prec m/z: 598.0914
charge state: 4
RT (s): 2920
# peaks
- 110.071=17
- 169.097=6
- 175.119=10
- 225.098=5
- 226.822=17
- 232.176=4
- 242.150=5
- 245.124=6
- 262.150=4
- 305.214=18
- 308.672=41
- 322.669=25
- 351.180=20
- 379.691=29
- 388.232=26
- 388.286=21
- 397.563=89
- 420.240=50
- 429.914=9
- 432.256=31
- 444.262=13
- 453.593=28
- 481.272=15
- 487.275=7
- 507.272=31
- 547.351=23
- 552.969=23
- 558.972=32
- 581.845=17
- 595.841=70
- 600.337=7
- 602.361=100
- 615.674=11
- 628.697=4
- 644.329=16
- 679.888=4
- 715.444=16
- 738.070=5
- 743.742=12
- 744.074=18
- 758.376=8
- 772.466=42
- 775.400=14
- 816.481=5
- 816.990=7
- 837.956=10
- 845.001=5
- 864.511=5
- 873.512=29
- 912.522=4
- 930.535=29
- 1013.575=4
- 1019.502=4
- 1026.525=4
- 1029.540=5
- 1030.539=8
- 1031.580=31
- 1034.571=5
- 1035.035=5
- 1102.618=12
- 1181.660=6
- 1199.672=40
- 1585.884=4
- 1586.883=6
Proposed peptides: {"(+304.21)-DSHGGK(+304.21)PATGTGIGLAVSR": "99%"}
Mods: a TMTpro tag on the N-terminus and a TMTpro tag on K6
Elemental formula: C90[13C]14H175N27[15N]4O32
Precursor mass error: -0.2 ppm
Intensity explained: 76%
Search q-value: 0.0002
Observed mass: 2388.336 Da
Residues whose order the peaks leave open: A16-V17
Labelled peaks: 110.071 immonium H | 169.097 int(PA) | 175.119 y1 | 225.098 int(SH) | 242.150 int(GLA) | 245.124 y2-NH3 | 262.150 y2 | 305.214 intact tag | 322.669 b3++ | 351.180 b4++ | 379.691 b5++ | 397.563 b6+++ | 420.240 b1 | 429.914 b7+++ | 432.256 y4 | 453.593 b8+++ | 487.275 b9+++ | 507.272 b2 | 547.351 int(GGK(+304.21)) | 558.972 b12+++ | 595.841 b6++ | 600.337 y13++ | 602.361 y6 | 615.674 b14+++ | 644.329 b3 | 679.888 b8++ | 715.444 y7 | 758.376 b5 | 772.466 y8 | 837.956 b12++ | 845.001 y15++ | 864.511 y16-H2O++ | 873.512 y9 | 912.522 y10-H2O | 930.535 y10 | 1013.575 y11-H2O | 1031.580 y11 | 1102.618 y12 | 1181.660 y13-H2O | 1199.672 y13

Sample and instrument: Cleaved with trypsin. The spectra were recorded on Orbitrap Fusion Lumos.